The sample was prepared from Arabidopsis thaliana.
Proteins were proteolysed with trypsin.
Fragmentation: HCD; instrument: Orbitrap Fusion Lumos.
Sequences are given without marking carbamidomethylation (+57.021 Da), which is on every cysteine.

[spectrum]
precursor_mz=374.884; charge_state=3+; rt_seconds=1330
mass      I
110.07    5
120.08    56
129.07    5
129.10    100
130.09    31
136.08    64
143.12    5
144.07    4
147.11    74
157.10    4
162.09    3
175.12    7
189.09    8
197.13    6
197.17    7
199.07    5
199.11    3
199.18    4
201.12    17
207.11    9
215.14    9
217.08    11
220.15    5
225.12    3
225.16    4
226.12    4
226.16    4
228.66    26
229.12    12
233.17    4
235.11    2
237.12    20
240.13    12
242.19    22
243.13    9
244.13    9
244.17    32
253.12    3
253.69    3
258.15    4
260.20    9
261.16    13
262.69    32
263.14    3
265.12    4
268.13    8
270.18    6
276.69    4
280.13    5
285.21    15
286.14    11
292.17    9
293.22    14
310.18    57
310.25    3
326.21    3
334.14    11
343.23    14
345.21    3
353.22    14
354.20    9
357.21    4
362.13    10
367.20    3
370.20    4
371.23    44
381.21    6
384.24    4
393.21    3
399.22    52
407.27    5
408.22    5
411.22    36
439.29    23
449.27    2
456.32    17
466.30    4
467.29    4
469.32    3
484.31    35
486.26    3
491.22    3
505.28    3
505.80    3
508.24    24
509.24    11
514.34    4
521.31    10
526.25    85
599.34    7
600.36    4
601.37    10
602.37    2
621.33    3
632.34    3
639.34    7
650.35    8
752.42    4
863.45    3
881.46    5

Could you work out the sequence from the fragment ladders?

The precursor, m/z 374.884 with charge state 3+, has neutral mass 1121.630 Da.

y series read C-terminus first; origin at water plus a proton (19.018):
y1 147.11: +128.09 = K
y2 310.18: +163.07 = Y
y3 411.22: +101.04 = T
y4 526.25: +115.03 = D
y5 639.34: +113.09 = L/I
y6 752.42: +113.08 = L/I
y7 881.46: +129.04 = E
Step from the final y ion to the whole peptide (MH+): 241.18 = possibly K + L/I (order not shown)

b ions read from the N-terminal end; the starting point is a proton (1.007):
b2 242.19: +241.18 = possibly K + L/I (order not shown)
b3 371.23: +129.04 = E
b4 484.31: +113.08 = L/I

So far the sequence reads [241.18 Da]ELLDTYK, with masses in place of the unread parts. Any L could be I.

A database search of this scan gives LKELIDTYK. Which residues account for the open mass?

- LK: calculated 241.179, observed 241.18
Total: 1121.633 Da calculated, 1121.630 Da from the precursor.

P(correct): 0.99
Fragment matches: 147.11 y1 +K, 310.18 y2 +Y, 411.22 y3 +T, 526.25 y4 +D, 639.34 y5 +I, 752.42 y6 +L, 881.46 y7 +E, 505.28 y8++ +K, 242.19 b2 +LK, 371.23 b3 +E, 484.31 b4 +L, 129.10 y1-H2O, 130.09 y1-NH3, 292.17 y2-H2O, 393.21 y3-H2O, 508.24 y4-H2O, 621.33 y5-H2O, 863.45 y7-H2O, 225.16 b2-NH3, 353.22 b3-H2O, 354.20 b3-NH3, 466.30 b4-H2O, 467.29 b4-NH3, 343.23 a3, 456.32 a4, 189.09 int DT-CO, 199.07 int DT-H2O, 201.12 int ID-CO, 215.14 int EL-CO, 217.08 int DT, 225.12 int EL-H2O, 229.12 int ID, 237.12 int TY-CO, 240.13 int KE-H2O, 243.13 int EL, 258.15 int KE, 265.12 int TY, 136.08 immonium Y